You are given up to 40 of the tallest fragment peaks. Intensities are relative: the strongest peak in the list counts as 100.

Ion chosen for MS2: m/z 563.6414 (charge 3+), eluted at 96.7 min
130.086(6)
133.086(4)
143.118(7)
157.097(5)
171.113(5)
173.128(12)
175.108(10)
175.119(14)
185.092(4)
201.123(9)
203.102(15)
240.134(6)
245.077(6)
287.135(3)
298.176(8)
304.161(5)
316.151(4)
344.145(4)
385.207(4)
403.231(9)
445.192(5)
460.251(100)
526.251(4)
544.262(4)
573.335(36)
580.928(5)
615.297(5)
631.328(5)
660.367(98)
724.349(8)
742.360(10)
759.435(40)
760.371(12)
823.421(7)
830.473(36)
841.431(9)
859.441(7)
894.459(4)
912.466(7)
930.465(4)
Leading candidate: TTISLDEVAVSLGVER, very high, 99%
PTMs: none
Theoretical neutral mass: 1687.8992 Da
Explained intensity: 89%
Bonds covered: 11 of 15
Organism: Homo sapiens
Explained peaks: [(175.119, "y1"), (304.161, "y2"), (403.231, "y3"), (460.251, "y4"), (573.335, "y5"), (660.367, "y6"), (759.435, "y7"), (830.473, "y8"), (203.102, "b2"), (631.328, "b6"), (760.371, "b7"), (859.441, "b8"), (287.135, "y2-NH3"), (185.092, "b2-H2O"), (298.176, "b3-H2O"), (385.207, "b4-H2O"), (742.360, "b7-H2O"), (841.431, "b8-H2O"), (912.466, "b9-H2O"), (175.108, "a2"), (143.118, "internal VA-CO"), (157.097, "internal GV"), (171.113, "internal VA"), (173.128, "internal IS-CO"), (201.123, "internal IS"), (245.077, "internal DE"), (316.151, "internal SLD"), (344.145, "internal DEV"), (445.192, "internal SLDE")]

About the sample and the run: Organism(s): Homo sapiens. The sample: strain: A549; material: cells; treatment: TNF-alpha; extract: FLAG-TNF receptor complex pull-down, in-gel digestion; method: SILAC labelling; fraction: 3. Digest: trypsin. Tandem mass spectra were obtained by HCD.